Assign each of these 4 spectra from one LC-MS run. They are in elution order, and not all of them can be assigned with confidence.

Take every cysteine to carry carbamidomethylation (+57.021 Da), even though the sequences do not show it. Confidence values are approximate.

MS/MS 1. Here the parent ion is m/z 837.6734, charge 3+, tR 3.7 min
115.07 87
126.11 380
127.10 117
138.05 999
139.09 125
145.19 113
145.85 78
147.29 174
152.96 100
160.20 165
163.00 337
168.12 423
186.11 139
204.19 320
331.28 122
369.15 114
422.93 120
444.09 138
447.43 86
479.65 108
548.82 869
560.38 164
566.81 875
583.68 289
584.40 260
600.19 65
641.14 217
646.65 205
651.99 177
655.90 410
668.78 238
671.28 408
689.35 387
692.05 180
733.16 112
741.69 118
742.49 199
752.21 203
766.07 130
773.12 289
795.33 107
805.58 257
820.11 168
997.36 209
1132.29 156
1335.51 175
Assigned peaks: no ion series assigned
Candidates: unidentified
Neutral mass: 2509.998 Da

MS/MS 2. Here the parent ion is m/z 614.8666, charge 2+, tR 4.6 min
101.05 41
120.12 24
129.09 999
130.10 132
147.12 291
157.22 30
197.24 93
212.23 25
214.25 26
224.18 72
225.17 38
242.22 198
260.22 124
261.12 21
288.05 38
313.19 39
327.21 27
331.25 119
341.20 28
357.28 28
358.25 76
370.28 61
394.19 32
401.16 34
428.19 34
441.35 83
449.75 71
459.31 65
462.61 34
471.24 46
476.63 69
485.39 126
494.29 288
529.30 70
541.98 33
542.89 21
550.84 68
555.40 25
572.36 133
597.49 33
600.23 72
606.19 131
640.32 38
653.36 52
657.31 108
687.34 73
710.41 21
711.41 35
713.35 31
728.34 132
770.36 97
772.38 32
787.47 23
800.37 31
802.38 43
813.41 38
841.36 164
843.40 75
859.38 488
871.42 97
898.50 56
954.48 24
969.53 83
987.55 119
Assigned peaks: 147.12 y1, 260.22 y2, 331.25 y3, 459.31 y4, 572.36 y5, 550.84 y10²⁺, 657.31 b6, 770.36 b7, 898.50 b8, 969.53 b9, 485.39 b9²⁺, 129.09 y1-H2O, 242.22 y2-H2O, 313.19 y3-H2O, 441.35 y4-H2O, 555.40 y5-NH3, 954.48 y9-NH3, 640.32 b6-NH3, 101.05 a1, 358.25 a3, 606.19 parent-H2O²⁺
Candidates: {"KEQAAELKALK": "65%", "EKQAAELKALK": "10%"}
These differ by one swap of neighbours.
Neutral mass: 1227.719 Da

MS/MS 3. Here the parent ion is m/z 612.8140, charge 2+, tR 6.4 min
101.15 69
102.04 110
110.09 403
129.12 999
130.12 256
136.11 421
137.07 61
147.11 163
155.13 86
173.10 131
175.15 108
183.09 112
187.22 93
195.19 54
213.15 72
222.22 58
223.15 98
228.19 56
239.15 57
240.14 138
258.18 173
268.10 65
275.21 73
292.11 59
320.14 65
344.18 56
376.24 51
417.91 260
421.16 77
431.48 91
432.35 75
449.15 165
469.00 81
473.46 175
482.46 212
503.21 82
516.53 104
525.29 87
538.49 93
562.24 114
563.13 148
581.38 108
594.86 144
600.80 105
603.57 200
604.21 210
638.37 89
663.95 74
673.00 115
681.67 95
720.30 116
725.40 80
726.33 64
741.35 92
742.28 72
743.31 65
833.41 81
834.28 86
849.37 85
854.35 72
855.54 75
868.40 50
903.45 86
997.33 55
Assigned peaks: no ion series assigned
Candidates: unassigned
Neutral mass: 1223.613 Da

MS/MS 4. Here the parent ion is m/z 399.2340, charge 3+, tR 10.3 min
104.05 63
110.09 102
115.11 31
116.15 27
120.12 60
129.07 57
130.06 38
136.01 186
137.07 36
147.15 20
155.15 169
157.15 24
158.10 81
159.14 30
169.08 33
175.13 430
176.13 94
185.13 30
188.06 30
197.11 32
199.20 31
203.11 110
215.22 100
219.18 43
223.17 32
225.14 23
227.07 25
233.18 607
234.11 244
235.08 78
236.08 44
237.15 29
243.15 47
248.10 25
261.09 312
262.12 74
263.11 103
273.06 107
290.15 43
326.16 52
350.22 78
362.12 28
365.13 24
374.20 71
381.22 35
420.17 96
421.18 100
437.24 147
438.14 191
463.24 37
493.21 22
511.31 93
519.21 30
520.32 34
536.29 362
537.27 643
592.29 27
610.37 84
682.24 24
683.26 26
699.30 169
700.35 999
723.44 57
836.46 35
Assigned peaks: no ion series assigned
Candidates: no peptide assigned
Neutral mass: 1194.680 Da

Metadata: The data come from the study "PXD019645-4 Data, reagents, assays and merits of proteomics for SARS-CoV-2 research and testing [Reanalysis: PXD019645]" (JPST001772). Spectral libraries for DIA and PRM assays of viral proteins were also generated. Protein digestion was performed with trypsin. Acquisition was done on Orbitrap Fusion Lumos. Fragments were measured at unit resolution, so match them within 0.5 m/z.